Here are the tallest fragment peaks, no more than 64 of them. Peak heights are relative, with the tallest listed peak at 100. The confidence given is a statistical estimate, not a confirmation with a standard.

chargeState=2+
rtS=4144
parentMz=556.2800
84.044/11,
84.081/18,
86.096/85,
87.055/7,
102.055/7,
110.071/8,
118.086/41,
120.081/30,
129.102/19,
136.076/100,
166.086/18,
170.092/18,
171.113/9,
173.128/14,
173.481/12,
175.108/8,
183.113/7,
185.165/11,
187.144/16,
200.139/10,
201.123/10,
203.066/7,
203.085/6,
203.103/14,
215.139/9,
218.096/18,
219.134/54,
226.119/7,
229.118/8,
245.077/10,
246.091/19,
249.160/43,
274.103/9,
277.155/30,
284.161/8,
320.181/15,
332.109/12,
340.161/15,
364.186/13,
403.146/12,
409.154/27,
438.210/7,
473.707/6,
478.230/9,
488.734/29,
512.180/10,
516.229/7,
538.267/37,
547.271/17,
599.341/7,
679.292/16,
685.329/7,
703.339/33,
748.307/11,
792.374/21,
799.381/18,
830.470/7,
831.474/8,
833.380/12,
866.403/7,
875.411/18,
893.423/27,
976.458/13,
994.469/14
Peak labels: 84.044 (imm E-H2O), 86.096 (imm L/I), 102.055 (imm E), 118.086 (y1), 136.076 (imm Y), 175.108 (internal TT-CO), 187.144 (internal IT-CO), 201.123 (y2-H2O), 203.066 (internal SD), 203.103 (internal TT), 215.139 (internal IT), 219.134 (y2), 245.077 (internal DE), 249.160 (a2), 274.103 (internal ASD), 277.155 (b2), 320.181 (y3), 332.109 (internal SDE), 403.146 (internal ASDE), 547.271 (prec-H2O 2+), 679.292 (b6), 792.374 (b7), 875.411 (b8-H2O), 893.423 (b8), 976.458 (b9-H2O), 994.469 (b9)
Leading candidate: YLASDEITTV
Match confidence: secure
Could also be: none found
Elemental formula: C49H78N10O19
Theoretical neutral mass: 1110.5445 Da
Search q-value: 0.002
Observed mass: 1110.545 Da

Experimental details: Organism of origin: Homo sapiens. Experimental condition: run type: fraction series; strain: SK-N-MC expressing HLA-A*02:01; material: cells; health: Ewing sarcoma; treatment: interferon gamma; dose: 100 IU/mL; time: 24 h; extract: HLA class I peptides (bb7.2 immunoprecipitation); fraction: 8. No enzymatic digestion preceded the measurement of these peptides. Fragmentation by HCD; spectra measured on Orbitrap Fusion.